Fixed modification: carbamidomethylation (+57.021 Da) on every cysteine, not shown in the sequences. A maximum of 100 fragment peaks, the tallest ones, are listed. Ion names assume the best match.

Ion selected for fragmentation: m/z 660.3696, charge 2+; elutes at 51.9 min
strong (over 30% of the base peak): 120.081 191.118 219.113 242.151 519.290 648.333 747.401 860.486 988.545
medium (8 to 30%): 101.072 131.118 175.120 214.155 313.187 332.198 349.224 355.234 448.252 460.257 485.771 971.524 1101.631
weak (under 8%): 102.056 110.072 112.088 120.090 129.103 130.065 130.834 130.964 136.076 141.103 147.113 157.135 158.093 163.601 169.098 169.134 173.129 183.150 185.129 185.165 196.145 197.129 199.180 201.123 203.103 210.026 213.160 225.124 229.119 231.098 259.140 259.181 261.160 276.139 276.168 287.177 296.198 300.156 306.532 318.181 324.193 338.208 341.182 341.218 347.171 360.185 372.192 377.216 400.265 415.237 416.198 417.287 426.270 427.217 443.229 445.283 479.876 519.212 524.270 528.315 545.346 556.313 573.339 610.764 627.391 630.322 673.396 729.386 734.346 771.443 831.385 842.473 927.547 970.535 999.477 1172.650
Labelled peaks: 101.072: immonium Q; 102.056: immonium E; 112.088: immonium R-NH3; 120.081: immonium F; 157.135: internal AL-CO; 158.093: y1-NH3; 175.120: y1; 185.129: internal AL; 185.165: internal LV-CO; 191.118: a2; 201.123: internal VE-CO; 203.103: internal TT; 213.160: internal LV; 214.155: internal LQ-CO; 219.113: b2; 229.119: internal VE; 242.151: internal LQ; 259.140: y2-NH3; 276.168: y2; 300.156: internal VEA; 313.187: internal ALQ; 332.198: b3; 341.218: internal QLV; 355.234: internal LQL; 360.185: y3-NH3; 377.216: y3; 426.270: internal ALQL; 443.229: b4-NH3; 448.252: y4; 460.257: b4; 485.771: y9-H2O²⁺; 519.290: y5; 545.346: a5; 556.313: b5-NH3; 573.339: b5; 630.322: y6-H2O; 648.333: y6; 729.386: y7-H2O; 747.401: y7; 842.473: y8-H2O; 860.486: y8; 970.535: y9-H2O; 971.524: y9-NH3; 988.545: y9; 1101.631: y10
Proposed sequence: FALQLVEAATTR
Assignment confidence: very strong, 99%
Lower-ranked matches: none in contention
PTMs: none
Elemental formula: C59H98N16O18
Calculated mass: 1318.7245 Da
Precursor mass error: +0.1 ppm
Matched intensity: 84%
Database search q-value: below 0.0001
Neutral mass: 1318.725 Da

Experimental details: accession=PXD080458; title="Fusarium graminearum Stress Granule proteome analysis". Sample: Fusarium graminearum. Experimental condition: extract: stress granule-enriched fraction. The digestion used trypsin. Spectrometer: Q Exactive.